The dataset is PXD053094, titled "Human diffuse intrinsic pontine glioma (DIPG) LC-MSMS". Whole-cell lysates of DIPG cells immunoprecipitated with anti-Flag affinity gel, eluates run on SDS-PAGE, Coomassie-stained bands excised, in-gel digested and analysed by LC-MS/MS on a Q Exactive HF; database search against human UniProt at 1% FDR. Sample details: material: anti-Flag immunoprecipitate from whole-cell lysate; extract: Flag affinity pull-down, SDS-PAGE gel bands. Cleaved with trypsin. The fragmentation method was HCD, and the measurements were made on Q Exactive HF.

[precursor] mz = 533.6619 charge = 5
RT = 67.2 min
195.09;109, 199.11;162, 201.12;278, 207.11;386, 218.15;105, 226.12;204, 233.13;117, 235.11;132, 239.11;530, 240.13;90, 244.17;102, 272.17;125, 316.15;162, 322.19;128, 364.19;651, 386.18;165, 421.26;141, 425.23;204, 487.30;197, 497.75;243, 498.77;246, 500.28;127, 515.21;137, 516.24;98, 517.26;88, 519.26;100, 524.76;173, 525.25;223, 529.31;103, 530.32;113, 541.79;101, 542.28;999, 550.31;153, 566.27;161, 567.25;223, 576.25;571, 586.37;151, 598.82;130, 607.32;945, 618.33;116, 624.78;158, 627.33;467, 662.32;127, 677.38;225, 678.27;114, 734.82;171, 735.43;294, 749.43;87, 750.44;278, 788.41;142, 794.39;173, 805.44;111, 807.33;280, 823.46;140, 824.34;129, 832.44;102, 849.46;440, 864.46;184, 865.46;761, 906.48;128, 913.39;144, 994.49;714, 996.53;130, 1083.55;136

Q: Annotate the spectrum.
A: {"y(2) +FR": 322.19, "y(3) +V": 421.26, "y(5) +GE": 607.32, "y(7) +NK": 849.46, "y(7)++": 425.23, "y(8) +F": 996.53, "y(8)++": 498.77, "y(9) +S": 1083.55, "y(9)++": 542.28, "y(10)++ +L": 598.82, "y(11)++ +G": 627.33, "b(2) +TH": 239.11, "b(3) +F": 386.18, "b(6) +EYE": 807.33, "b(9)++ +KES": 576.25, "b(10)++ +P": 624.78, "b(12)++ +YG": 734.82, "y(7)-NH3": 832.44, "y(11)-H2O++": 618.33, "b(9)-H2O++": 567.25, "int LS": 201.12, "int SF-CO": 207.11, "int SF": 235.11}

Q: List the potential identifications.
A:
1. THFEYEKESPYGLSFNKGEVFR 0.99

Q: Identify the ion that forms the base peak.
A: Peak at m/z 542.28, assigned y(9)++: the last 9 residues (SFNKGEVFR), charge 2+.

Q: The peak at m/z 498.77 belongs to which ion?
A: The ion observed at m/z 498.77 is y(8)++. It represents the last 8 residues (FNKGEVFR), charge 2+.

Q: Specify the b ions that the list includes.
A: b2, b3, b6, b9, b10 and b12.